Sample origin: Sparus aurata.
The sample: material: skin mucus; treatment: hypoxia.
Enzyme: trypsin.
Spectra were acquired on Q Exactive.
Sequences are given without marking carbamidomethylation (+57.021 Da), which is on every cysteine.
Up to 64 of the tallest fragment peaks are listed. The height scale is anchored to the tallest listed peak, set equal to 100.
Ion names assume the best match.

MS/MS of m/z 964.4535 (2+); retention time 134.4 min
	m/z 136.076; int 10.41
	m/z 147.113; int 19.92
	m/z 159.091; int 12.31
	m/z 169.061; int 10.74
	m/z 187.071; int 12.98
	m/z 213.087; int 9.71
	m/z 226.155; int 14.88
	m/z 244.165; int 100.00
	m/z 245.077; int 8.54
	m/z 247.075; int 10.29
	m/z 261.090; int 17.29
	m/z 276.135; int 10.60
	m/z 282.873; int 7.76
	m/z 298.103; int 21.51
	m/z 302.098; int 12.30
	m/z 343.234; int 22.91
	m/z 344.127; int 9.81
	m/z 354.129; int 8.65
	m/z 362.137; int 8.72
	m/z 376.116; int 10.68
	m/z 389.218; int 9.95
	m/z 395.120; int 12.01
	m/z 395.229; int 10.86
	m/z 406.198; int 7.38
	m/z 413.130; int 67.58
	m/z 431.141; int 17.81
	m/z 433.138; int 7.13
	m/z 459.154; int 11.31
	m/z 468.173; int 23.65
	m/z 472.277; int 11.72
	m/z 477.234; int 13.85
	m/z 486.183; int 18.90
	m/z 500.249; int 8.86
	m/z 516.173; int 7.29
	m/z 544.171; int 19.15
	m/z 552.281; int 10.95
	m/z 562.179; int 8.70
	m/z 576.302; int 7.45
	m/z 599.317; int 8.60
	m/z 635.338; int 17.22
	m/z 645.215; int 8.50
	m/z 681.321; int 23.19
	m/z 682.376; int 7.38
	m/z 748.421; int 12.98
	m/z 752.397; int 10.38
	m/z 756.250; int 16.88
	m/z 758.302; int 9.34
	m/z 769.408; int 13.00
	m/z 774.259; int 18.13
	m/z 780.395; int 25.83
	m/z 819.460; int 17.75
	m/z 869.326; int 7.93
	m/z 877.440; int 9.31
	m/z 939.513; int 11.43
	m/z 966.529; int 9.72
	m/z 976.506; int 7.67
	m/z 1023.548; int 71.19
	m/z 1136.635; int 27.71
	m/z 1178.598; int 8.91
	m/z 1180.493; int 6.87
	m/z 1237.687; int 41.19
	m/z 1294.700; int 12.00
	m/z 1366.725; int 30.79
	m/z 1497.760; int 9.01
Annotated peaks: 147.113: y1 +K, 244.165: y2 +P, 343.234: y3 +V, 472.277: y4 +E, 635.338: y5 +Y, 748.421: y6 +L, 819.460: y7 +A, 966.529: y8 +F, 1023.548: y9 +G, 1136.635: y10 +I, 1237.687: y11 +T, 1366.725: y12 +E, 1497.760: y13 +M, 187.071: b2 +EG, 431.141: b4 +ED, 562.179: b5 +M, 226.155: y2-H2O, 169.061: b2-H2O, 298.103: b3-H2O, 413.130: b4-H2O, 544.171: b5-H2O, 774.259: b7-H2O, 245.077: int ED, 247.075: int DM, 261.090: int ME, 276.135: int GFA, 302.098: int GED, 344.127: int MET-H2O, 362.137: int MET, 376.116: int EDM, 389.218: int IGFA, 406.198: int LYE, 433.138: int GEDM, 477.234: int ALYE, 136.076: Y immonium
ID: EGEDMETIGFALYEVPK
Estimated probability: 99%
Could also be: none close
Calculated mass: 1926.8921 Da | Backbone bonds with an ion: 14 of 16 | Residues the ladder does not order: E1-G2, E3-D4
Probable co-eluting peptide: FKTEEEAFAWNNEVQQGLSSSIFTK (3+, m/z 964.14): 395.229: y3, 682.376: y6, 769.408: y7, 939.513: y9, 1294.700: y12